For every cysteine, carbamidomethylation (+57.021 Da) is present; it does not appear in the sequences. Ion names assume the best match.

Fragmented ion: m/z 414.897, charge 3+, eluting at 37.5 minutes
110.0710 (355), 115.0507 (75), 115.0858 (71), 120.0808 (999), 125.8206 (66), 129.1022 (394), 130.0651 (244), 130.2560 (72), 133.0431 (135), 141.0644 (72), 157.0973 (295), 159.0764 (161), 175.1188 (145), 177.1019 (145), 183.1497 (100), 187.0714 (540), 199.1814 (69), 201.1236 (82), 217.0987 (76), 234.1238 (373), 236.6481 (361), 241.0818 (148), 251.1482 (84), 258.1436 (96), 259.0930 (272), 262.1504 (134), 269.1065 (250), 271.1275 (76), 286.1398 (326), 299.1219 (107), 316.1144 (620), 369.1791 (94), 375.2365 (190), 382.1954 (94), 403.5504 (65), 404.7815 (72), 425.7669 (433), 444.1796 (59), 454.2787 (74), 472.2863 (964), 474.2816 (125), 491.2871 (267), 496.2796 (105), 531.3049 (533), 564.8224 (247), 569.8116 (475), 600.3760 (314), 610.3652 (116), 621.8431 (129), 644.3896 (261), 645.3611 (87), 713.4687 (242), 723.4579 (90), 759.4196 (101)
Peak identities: 120.0808 imm(F) | 472.2863 y4 | 425.7669 y7++ | 234.1238 a2 | 236.6481 y4++ | 110.0710 imm(H) | 600.3760 y5 | 491.2871 y8++ | 269.1065 int. MH | 564.8224 y9++ | 713.4687 y6 | 375.2365 y3 | 175.1188 y1 | 262.1504 y2 | 621.8431 prec++ | 251.1482 int. HL | 201.1236 int. IS | 454.2787 y4-H2O
Call: NFMHLKPISR (very high)
Modifications: none; Molecular formula: C56H91N17O13S; Monoisotopic mass: 1241.6703 Da; Source protein: Splicing factor U2AF 35 kDa subunit (U2AF1, Q01081); Location: 170-179

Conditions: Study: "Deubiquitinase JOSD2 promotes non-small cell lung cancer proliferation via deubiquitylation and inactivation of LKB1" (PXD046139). The sample material stems from Homo sapiens. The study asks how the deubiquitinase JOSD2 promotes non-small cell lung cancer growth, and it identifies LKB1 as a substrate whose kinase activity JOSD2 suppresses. Sample details: material: cell lysate affinity pull-down. Protease used: trypsin. Precursors were fragmented using HCD; instrument: Q Exactive Plus.